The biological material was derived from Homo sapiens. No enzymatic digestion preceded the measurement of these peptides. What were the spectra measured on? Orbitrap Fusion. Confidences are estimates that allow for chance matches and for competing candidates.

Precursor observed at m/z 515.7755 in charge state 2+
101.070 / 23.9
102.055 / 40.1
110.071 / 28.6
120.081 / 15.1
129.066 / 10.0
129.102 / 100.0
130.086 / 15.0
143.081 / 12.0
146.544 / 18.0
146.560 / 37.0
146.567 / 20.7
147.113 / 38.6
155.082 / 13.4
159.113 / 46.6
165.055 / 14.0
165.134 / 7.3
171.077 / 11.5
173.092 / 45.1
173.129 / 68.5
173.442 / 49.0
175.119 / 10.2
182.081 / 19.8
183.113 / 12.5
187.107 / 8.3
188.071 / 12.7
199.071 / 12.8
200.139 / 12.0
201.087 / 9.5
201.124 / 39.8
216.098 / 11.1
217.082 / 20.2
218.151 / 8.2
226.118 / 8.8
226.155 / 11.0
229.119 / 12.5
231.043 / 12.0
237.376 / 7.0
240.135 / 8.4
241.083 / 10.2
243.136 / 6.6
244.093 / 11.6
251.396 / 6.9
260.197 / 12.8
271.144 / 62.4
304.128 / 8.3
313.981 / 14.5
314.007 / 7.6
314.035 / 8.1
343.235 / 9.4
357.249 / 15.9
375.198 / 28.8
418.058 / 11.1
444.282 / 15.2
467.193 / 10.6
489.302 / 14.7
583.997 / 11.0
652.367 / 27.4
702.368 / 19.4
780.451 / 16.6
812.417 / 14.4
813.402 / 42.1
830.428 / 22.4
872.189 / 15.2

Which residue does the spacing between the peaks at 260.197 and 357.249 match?
The gap equals 97.052 and corresponds to proline (P), which has a residue mass of 97.053.

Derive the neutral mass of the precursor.
Multiplying (m/z − 1.00728) by 2 gives a neutral mass of 1029.536 Da.

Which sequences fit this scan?
#1 SLQEESPLK, probability 0.99

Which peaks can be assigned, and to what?
| m/z | ion |
|---|---|
| 101.070 | Q immonium |
| 102.055 | E immonium |
| 129.102 | y1-H2O |
| 130.086 | y1-NH3 |
| 147.113 | y1 |
| 173.129 | a2 |
| 183.113 | b2-H2O |
| 201.124 | b2 |
| 260.197 | y2 |
| 357.249 | y3 |
| 444.282 | y4 |
| 702.368 | y6 |
| 812.417 | y7-H2O |
| 813.402 | y7-NH3 |
| 830.428 | y7 |